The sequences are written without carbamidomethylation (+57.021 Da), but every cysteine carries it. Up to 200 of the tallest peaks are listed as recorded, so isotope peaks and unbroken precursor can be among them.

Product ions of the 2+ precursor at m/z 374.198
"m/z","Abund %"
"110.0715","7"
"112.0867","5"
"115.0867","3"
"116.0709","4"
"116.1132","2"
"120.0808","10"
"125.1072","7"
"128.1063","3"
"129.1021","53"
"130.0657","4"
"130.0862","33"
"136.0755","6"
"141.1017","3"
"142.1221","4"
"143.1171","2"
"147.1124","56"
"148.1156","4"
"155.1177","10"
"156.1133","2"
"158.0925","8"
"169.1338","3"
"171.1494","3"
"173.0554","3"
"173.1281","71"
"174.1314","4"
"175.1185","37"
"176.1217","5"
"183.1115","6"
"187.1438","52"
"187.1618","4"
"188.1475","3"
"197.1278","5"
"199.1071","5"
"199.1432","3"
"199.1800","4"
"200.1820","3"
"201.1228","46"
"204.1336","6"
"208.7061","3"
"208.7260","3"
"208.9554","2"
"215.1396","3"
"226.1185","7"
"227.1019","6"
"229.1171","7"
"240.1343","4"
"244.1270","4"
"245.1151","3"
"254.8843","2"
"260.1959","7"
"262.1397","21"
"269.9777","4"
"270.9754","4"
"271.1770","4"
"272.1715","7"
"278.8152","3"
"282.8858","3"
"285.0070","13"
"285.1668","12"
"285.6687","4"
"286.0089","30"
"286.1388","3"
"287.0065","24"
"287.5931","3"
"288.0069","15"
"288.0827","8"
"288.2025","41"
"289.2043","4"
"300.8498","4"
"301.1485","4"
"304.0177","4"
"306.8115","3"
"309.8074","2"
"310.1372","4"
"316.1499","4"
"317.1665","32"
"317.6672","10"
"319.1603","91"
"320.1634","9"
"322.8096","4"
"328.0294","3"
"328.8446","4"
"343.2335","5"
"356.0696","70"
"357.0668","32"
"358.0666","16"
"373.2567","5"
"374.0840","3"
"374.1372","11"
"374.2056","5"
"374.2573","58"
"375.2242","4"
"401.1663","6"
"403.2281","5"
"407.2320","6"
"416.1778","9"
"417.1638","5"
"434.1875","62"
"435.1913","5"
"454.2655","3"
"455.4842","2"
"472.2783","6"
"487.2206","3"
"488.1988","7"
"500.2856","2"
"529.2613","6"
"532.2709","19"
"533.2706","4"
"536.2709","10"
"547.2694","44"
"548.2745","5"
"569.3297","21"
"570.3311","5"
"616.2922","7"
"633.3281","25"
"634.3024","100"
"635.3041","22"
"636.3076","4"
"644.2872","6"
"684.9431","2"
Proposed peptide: LSLDGDK
Match confidence: very high
Mods: none | Elemental formula: C31H54N8O13 | Matched intensity: 46% | Bonds covered: 6 of 6 | Neutral mass: 746.381 Da | Residues whose order the peaks leave open: none
Labelled peaks: 147.11 [y1]; 262.14 [y2]; 319.16 [y3]; 434.19 [y4]; 547.27 [y5]; 634.30 [y6]; 201.12 [b2]; 129.10 [y1-18]; 130.09 [y1-17]; 244.13 [y2-18]; 245.12 [y2-17]; 301.15 [y3-18]; 416.18 [y4-18]; 417.16 [y4-17]; 529.26 [y5-18]; 616.29 [y6-18]; 183.11 [b2-18]; 173.13 [a2]; 173.06 [DG internal]; 229.12 [LD internal]; 286.14 [LDG internal]; 288.08 [DGD internal]; 316.15 [SLD internal]; 401.17 [LDGD internal]; 148.12 [y1 isotope]; 174.13 [a2 isotope]; 320.16 [y3 isotope]; 435.19 [y4 isotope]; 548.27 [y5 isotope]; 635.30 [y6 isotope]; 636.31 [y6 2nd isotope]

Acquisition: Cleaved with trypsin. Recorded with HCD fragmentation (instrument: Q Exactive).